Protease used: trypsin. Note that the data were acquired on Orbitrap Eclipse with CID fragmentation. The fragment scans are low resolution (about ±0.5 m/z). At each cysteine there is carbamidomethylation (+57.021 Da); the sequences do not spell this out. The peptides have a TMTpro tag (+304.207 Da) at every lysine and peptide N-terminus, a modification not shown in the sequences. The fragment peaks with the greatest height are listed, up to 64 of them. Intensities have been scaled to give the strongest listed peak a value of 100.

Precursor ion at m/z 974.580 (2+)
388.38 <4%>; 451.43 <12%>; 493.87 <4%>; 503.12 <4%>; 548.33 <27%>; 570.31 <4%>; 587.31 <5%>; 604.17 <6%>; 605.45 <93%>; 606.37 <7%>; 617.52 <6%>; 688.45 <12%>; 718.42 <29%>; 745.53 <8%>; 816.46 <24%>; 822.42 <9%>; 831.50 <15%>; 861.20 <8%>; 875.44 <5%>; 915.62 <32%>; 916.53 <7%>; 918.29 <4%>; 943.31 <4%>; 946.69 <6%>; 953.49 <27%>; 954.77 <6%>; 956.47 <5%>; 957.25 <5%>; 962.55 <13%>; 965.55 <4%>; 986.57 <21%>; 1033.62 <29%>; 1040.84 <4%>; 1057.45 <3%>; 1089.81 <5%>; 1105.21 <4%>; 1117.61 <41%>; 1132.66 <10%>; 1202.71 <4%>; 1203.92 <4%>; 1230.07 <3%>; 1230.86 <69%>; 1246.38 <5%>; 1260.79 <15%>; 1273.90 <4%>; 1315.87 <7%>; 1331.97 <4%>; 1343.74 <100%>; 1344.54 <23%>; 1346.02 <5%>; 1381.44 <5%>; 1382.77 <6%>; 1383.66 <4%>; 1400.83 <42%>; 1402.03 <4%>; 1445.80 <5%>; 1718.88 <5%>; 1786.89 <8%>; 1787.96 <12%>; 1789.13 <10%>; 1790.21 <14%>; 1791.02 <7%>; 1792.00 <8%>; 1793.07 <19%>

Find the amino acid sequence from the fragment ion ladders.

Charge 2+ and m/z 974.580 put the neutral mass of the precursor at 1947.145 Da.

Reading the y ions from the C-terminus, with water plus a proton (19.018) as the start:
y1 451.43: +432.41 = K(+304.21)
y2 548.33: +96.90 = P
y3 605.45: +57.12 = G
y4 718.42: +112.97 = L/I
y5 831.50: +113.08 = L/I
y6 962.55: +131.05 = M
y7 1033.62: +71.07 = A
y8 1132.66: +99.04 = V
y 1260.79: +128.13 = possibly Q, or A + G (order not shown)
y 1331.97: +71.18 = A
y 1445.80: +113.83 = maybe N, or G + G
Beyond the last y ion, up to the whole peptide (MH+): 502.35 = possibly P + T, or V + V, after taking off the terminal +304.21 (order not shown)

b ladder as read from the N-terminus, with a proton (1.007) as the base:
b 617.52: +616.51 = maybe R + R, after taking off the terminal +304.21
b 688.45: +70.93 = A
b 745.53: +57.08 = G
b 816.46: +70.93 = A
b 915.62: +99.16 = V
b 986.57: +70.95 = A
b 1117.61: +131.04 = M
b 1230.86: +113.25 = L/I
b 1343.74: +112.88 = L/I
b 1400.83: +57.09 = G
Interval from the last b ion to the full peptide (MH+ less H2O): 529.31 = possibly K(+304.21) + P (order not shown)

These singly charged ions give only part of the sequence: [502.35 Da][113.83 Da]AGAVAMLLGPK. L is written for L/I.

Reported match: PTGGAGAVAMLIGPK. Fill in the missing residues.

Gap 502.35 -> [+304.2071]-PT (502.308)
Gap 113.83 -> GG (114.043)
Whole peptide: calculated 1947.147 Da, measured 1947.145.

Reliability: firm
Identified fragments:
1343.74	b12
605.45	y3
1230.86	b11
1400.83	b13
1117.61	b10
915.62	b8
1033.62	y7
718.42	y4
548.33	y2
816.46	b7
986.57	b9
831.50	y5
1260.79	y10
962.55	y6
451.43	y1
688.45	b5
1132.66	y8
745.53	b6
606.37	y3+i
916.53	b8+i
1315.87	a12
617.52	b4
1382.77	b13-H2O
1445.80	y13
587.31	y3-H2O
1202.71	a11
1383.66	b13-H2O+i
965.55	prec-H2O(2+)
1331.97	y11